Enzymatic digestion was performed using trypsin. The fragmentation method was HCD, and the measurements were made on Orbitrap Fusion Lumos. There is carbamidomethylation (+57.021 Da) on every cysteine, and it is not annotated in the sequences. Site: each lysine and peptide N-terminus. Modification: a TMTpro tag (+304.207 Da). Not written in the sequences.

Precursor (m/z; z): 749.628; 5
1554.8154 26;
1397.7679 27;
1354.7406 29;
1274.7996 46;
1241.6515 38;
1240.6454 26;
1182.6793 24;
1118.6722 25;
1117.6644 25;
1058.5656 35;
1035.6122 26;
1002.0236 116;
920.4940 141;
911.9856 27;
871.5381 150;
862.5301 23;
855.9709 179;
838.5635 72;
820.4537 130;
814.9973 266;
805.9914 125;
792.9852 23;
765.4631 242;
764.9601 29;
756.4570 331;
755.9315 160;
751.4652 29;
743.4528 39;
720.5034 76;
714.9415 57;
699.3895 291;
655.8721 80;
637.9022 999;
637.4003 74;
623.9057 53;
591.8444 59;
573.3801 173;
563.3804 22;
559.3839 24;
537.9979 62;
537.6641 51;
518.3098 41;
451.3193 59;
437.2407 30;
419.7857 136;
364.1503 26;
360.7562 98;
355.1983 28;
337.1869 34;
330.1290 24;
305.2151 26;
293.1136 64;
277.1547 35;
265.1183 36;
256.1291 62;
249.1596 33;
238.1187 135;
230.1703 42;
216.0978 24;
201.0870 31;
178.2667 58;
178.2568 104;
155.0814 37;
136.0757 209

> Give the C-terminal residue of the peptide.
K, lysine.

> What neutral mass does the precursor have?
3743.104 Da, found by subtracting 1.00728 from the m/z and multiplying the difference by 5.

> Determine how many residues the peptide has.
Its length is 25 residues.

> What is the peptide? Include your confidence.
TKPPLEPGTVLYEAELSQFAEDIRK
How sure: 99%

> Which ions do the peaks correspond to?
451.3193 (y1) | 720.5034 (y3) | 360.7562 (y3(2+)) | 1035.6122 (y6) | 518.3098 (y6(2+)) | 1182.6793 (y7) | 591.8444 (y7(2+)) | 655.8721 (y8(2+)) | 1397.7679 (y9) | 699.3895 (y9(2+)) | 755.9315 (y10(2+)) | 820.4537 (y11(2+)) | 855.9709 (y12(2+)) | 920.4940 (y13(2+)) | 1002.0236 (y14(2+)) | 1058.5656 (y15(2+)) | 838.5635 (b2) | 419.7857 (b2(2+)) | 573.3801 (b5(2+)) | 1274.7996 (b6) | 637.9022 (b6(2+)) | 714.9415 (b8(2+)) | 765.4631 (b9(2+)) | 814.9973 (b10(2+)) | 871.5381 (b11(2+)) | 911.9856 (y13-NH3(2+)) | 756.4570 (b9-H2O(2+)) | 805.9914 (b10-H2O(2+)) | 862.5301 (b11-H2O(2+)) | 155.0814 (int(PG)) | 201.0870 (int(EA)) | 216.0978 (int(SQ)) | 238.1187 (int(PGT-H2O)) | 249.1596 (int(LY-CO)) | 256.1291 (int(PGT)) | 265.1183 (int(YE-CO)) | 277.1547 (int(LY)) | 293.1136 (int(YE)) | 330.1290 (int(EAE)) | 355.1983 (int(PGTV)) | 364.1503 (int(YEA)) | 437.2407 (int(PPLE)) | 136.0757 (imm Y) | 305.2151 (tag ion)

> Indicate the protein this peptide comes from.
Protein Niban 1 (Niban1, Q3UW53), residues 61 to 85.

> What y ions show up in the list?
y1, y3, y6, y7, y8, y9, y10, y11, y12, y13, y14 and y15.

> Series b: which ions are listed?
b2, b5, b6, b8, b9, b10 and b11.

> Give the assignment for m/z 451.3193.
m/z 451.3193, ion y1, the last residue (K), charge 1+.